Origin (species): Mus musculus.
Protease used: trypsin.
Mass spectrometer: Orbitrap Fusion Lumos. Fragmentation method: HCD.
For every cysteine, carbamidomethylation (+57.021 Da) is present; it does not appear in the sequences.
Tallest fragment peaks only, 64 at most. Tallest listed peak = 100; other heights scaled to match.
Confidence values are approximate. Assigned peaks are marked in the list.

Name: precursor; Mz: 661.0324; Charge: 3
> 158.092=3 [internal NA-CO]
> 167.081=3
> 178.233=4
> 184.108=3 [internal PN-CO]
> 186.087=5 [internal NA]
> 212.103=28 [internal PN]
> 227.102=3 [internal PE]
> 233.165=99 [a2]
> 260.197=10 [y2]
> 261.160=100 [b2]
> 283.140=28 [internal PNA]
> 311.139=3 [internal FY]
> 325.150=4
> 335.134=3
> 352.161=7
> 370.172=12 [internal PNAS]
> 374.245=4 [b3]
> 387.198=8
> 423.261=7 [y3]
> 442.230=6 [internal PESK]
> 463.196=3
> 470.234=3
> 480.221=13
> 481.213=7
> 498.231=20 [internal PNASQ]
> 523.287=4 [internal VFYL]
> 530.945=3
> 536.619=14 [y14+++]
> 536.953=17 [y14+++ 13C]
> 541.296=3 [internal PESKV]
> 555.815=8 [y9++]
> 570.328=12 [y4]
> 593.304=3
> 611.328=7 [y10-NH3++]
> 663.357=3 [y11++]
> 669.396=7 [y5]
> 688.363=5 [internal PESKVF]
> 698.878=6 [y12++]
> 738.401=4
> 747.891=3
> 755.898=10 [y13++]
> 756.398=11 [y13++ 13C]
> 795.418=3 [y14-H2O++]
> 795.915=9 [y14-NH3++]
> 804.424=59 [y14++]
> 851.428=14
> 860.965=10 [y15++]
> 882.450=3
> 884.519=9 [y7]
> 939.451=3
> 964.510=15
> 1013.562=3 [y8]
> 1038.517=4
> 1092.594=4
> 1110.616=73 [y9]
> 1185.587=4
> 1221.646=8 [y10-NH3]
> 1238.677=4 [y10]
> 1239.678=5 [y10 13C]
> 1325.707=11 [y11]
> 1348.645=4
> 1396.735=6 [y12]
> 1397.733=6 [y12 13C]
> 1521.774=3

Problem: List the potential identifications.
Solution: FLIPNASQPESKVFYLK (99%)